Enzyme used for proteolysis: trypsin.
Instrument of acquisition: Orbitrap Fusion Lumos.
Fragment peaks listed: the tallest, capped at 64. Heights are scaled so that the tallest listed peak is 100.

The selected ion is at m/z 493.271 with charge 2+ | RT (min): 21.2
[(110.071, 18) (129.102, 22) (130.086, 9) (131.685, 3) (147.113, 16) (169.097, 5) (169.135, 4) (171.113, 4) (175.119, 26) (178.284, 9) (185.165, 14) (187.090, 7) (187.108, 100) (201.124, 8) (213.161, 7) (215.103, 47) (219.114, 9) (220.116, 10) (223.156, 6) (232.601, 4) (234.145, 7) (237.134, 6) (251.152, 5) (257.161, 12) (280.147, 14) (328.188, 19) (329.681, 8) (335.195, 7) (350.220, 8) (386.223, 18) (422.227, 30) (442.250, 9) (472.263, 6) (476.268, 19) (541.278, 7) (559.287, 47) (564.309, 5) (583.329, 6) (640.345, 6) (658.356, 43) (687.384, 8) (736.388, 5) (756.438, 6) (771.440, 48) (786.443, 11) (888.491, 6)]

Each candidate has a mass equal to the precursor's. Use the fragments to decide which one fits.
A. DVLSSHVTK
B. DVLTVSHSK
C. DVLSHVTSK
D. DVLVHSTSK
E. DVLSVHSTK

D: DVLVHSTSK.

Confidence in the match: 99%
Fragment ions: immonium H at 110.071 | y1-H2O at 129.102 | y1-NH3 at 130.086 | y1 at 147.113 | int. VL-CO at 185.165 | a2 at 187.108 | int. VL at 213.161 | b2 at 215.103 | y2 at 234.145 | int. VH at 237.134 | y5 2+ at 280.147 | b3 at 328.188 | y6 2+ at 329.681 | y3 at 335.195 | int. LVH at 350.220 | y7 2+ at 386.223 | y4 at 422.227 | y5-H2O at 541.278 | y5 at 559.287 | y6-H2O at 640.345 | y6 at 658.356 | y7 at 771.440